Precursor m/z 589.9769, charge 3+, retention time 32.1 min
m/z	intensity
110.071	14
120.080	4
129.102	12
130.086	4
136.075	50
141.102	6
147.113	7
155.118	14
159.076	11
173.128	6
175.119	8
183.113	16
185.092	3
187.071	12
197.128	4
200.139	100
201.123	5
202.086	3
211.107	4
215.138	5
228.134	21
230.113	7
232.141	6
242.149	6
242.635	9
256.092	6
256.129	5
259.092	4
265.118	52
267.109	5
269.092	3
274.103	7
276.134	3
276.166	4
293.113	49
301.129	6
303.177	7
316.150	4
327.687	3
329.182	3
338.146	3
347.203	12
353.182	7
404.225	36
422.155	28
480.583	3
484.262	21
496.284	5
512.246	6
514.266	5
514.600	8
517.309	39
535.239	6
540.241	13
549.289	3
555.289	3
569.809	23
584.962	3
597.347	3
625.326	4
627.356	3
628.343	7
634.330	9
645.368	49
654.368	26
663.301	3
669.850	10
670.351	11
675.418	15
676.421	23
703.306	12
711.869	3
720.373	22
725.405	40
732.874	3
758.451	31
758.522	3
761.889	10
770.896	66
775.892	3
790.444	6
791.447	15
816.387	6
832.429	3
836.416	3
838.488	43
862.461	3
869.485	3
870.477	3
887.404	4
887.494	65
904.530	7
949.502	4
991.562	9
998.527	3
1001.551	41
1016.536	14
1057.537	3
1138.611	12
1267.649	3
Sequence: NITTAEHYLAGIHATR - 99%
PTMs: none
Calculated monoisotopic mass: 1766.9064 Da
Mass error: +1.4 ppm
Explained intensity: 46%
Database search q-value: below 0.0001
Neutral mass: 1766.909 Da
Residues whose order the peaks leave open: N1-I2
Peak labels:
- 110.071: H immonium
- 136.075: Y immonium
- 175.119: y1
- 197.128: int(IT-H2O)
- 200.139: a2
- 211.107: b2-NH3
- 215.138: int(IT)
- 228.134: b2
- 242.149: int(LAG)
- 242.635: y4++
- 267.109: int(EH)
- 276.166: y2
- 301.129: int(HY)
- 327.687: y6++
- 329.182: b3
- 338.146: int(AEH)
- 347.203: y3
- 480.583: y13+++
- 484.262: y4
- 514.266: y14+++
- 514.600: y14+++ isotope
- 569.809: y10++
- 597.347: y5
- 625.326: y11-H2O++
- 634.330: y11++
- 654.368: y6
- 669.850: y12++
- 670.351: y12++ isotope
- 720.373: y13++
- 725.405: y7
- 761.889: y14-H2O++
- 770.896: y14++
- 838.488: y8
- 1001.551: y9
- 1138.611: y10
- 1267.649: y11
Probably co-isolated: YEELQITAGR, charge 2, m/z 590.30; its peaks: y2 232.141, b2 293.113, y3 303.177, y4 404.225, b3 422.155, y5 517.309, b4 535.239, y6 645.368, b5 663.301, y7 758.451, y8 887.494, y9 1016.536

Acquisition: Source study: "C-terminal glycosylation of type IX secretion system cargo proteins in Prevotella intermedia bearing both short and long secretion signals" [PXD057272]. Derived from Prevotella intermedia ATCC 25611 = DSM 20706. Sample details: strain: ATCC 25611; medium: brain-heart infusion and tryptic soy broth with hemin, vitamin K and cysteine; time: 24 h growth. Protease used: trypsin. These spectra were measured on Orbitrap Fusion Lumos.